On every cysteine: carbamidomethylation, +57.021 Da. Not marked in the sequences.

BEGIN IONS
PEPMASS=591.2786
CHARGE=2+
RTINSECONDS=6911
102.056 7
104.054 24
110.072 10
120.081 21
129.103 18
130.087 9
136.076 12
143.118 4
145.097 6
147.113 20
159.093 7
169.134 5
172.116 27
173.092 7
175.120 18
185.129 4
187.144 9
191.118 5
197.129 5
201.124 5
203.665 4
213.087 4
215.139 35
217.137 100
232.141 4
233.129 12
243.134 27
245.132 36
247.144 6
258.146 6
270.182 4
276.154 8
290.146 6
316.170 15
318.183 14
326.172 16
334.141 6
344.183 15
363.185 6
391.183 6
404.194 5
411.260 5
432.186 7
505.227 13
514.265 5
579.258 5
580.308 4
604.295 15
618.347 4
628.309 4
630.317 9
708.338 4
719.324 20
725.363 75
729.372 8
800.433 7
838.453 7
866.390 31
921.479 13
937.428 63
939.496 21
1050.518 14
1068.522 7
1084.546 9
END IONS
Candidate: MLADM(+15.99)MGQLR [tentative]; or MLADMM(+15.99)GQLR [tentative]
The doubt is over which residue is modified.
Precursor neutral mass: 1180.543 Da
Peaks accounted for (best match): [(175.120, "y(1)"), (866.390, "y(7)"), (937.428, "y(8)"), (1050.518, "y(9)"), (245.132, "b(2)"), (316.170, "b(3)"), (217.137, "a(2)"), (104.054, "imm. M")]
Likely also present: IETIPNGYFK, 2+, precursor 591.32. Ions: y(1) 147.113, b(2) 243.134, b(3) 344.183, y(4) 514.265, y(5) 628.309, y(6) 725.363, y(7) 838.453, y(8) 939.496

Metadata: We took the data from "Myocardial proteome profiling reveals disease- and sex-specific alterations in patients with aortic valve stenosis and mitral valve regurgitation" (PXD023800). organism=Homo sapiens. Proteins were cut into peptides with trypsin. Method used for fragmentation: HCD.